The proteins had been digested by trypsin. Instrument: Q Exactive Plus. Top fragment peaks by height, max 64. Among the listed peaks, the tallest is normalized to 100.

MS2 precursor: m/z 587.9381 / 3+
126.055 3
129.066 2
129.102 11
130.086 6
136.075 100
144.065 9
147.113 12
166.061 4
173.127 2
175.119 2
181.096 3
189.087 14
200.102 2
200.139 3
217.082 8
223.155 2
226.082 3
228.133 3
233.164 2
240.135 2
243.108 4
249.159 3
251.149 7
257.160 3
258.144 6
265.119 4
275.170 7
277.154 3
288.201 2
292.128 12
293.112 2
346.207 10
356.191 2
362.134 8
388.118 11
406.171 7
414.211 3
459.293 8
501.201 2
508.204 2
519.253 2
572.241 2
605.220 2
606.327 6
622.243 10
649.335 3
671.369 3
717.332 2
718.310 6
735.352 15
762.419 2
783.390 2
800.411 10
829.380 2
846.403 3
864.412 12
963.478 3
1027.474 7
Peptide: DTYQNLYEEM(+15.99)LAQK 99%
Modified residues: oxidation on M10
Formula: C76H116N18O28S
Monoisotopic mass: 1760.7927 Da
Precursor mass error: -0.1 ppm
Backbone bonds with an ion: 10 of 13
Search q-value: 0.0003
Measured neutral mass: 1760.792 Da
Fragment annotation: 147.113 is y1 | 275.170 is y2 | 346.207 is y3 | 459.293 is y4 | 606.327 is y5 | 864.412 is y7 | 1027.474 is y8 | 217.082 is b2 | 508.204 is b4 | 622.243 is b5 | 129.102 is y1-H2O | 130.086 is y1-NH3 | 257.160 is y2-H2O | 258.144 is y2-NH3 | 671.369 is y6-CH4SO | 800.411 is y7-CH4SO | 846.403 is y7-H2O | 963.478 is y8-CH4SO | 362.134 is b3-H2O | 605.220 is b5-NH3 | 718.310 is b6-NH3 | 189.087 is a2 | 200.102 is internal AQ | 200.139 is internal NL-CO | 228.133 is internal NL | 243.108 is internal QN | 249.159 is internal LY-CO | 265.119 is internal TY | 277.154 is internal LY | 292.128 is internal YQ | 293.112 is internal YE | 356.191 is internal QNL | 406.171 is internal YQN | 519.253 is internal YQNL | 136.075 is imm. Y